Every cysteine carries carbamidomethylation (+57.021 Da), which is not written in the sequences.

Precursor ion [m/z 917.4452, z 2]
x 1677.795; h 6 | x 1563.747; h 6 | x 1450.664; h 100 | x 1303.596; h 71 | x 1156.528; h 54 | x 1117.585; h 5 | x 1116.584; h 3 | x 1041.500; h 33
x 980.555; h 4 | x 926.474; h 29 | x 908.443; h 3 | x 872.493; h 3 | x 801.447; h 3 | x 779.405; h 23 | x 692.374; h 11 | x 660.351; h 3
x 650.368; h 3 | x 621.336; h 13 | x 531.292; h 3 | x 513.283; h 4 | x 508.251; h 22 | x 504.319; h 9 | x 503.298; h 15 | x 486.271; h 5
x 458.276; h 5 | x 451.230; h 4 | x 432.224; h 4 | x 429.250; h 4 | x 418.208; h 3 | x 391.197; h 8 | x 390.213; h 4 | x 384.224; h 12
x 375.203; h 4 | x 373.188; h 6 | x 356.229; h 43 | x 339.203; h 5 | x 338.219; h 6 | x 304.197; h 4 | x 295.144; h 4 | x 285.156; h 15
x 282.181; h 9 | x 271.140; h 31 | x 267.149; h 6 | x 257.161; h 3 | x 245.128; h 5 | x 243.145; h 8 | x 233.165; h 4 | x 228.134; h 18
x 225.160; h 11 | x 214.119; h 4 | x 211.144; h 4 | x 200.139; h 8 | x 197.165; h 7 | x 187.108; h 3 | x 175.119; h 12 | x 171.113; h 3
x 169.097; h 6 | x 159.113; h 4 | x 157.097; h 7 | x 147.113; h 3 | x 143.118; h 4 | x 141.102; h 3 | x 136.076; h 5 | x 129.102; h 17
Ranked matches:
1) GVGGIFFDDFSALGFER [99%]
Molecular formula: C86H120N20O25; Explained intensity: 77%; Backbone bonds with an ion: 14 of 16; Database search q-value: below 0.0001; Measured neutral mass: 1832.876 Da; Order not shown by the fragments: G1-V2, F15-E16
Identified fragments:
m/z 175.119: y1
m/z 451.230: y3
m/z 508.251: y4
m/z 621.336: y5
m/z 692.374: y6
m/z 779.405: y7
m/z 926.474: y8
m/z 1041.500: y9
m/z 1156.528: y10
m/z 1303.596: y11
m/z 1450.664: y12
m/z 1563.747: y13
m/z 1677.795: y15
m/z 157.097: b2
m/z 214.119: b3
m/z 271.140: b4
m/z 384.224: b5
m/z 531.292: b6
m/z 513.283: b6-H2O
m/z 660.351: b7-H2O
m/z 129.102: a2
m/z 243.145: a4
m/z 356.229: a5
m/z 503.298: a6
m/z 908.443: prec-H2O^2
m/z 143.118: int GI-CO
m/z 171.113: int GI
m/z 228.134: int GGI
m/z 267.149: int FF-CO
m/z 295.144: int FF
m/z 375.203: int GGIF

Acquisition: Species: Cupriavidus necator H16. Conditions of this sample: strain: H16 (DSM 428); genome: GCA_000009285.2; material: whole cells; setting: chemostat steady state; medium: minimal medium, ammonium limitation (fructose carbon source); dilution rate: 0.20 per hour. enzyme=trypsin. The instrument was Q Exactive HF, and the fragmentation method was HCD.